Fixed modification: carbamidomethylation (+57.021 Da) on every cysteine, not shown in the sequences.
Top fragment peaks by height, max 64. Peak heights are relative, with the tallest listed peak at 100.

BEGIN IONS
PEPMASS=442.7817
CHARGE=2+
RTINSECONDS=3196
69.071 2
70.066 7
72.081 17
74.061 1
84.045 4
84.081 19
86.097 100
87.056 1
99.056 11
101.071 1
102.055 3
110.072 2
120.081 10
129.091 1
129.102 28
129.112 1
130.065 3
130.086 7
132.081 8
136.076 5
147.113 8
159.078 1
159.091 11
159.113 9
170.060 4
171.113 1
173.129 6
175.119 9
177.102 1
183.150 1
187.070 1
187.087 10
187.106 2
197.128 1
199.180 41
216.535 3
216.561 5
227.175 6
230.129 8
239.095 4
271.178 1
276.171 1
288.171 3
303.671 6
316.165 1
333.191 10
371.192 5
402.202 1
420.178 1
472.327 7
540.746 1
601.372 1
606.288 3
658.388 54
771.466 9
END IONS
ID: IIGEALIR
Probability correct: 50%
Competing matches: LIGEAIIR - 50%
Mass alone cannot separate the I and L versions.
Measured neutral mass: 883.549 Da
Peak identities, taking the likeliest candidate: {"y1": 175.119, "y4": 472.327, "y5": 601.372, "y6": 658.388, "y7": 771.466, "b2": 227.175, "y2-NH3": 271.178, "a2": 199.180, "internal-GE-CO": 159.078, "internal-IG": 171.113, "internal-GE": 187.070, "internal-IGEA": 371.192, "imm(E-H2O)": 84.045, "imm(L/I)": 86.097, "imm(E)": 102.055, "imm(R)": 129.112}

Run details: The biological material was derived from Streptococcus mutans serotype C. Recorded for this sample: material: cytoplasmic membrane; medium: Terleckyj defined medium; genotype: wild type. The protein sample was treated with trypsin for digestion. Spectra from Q Exactive HF.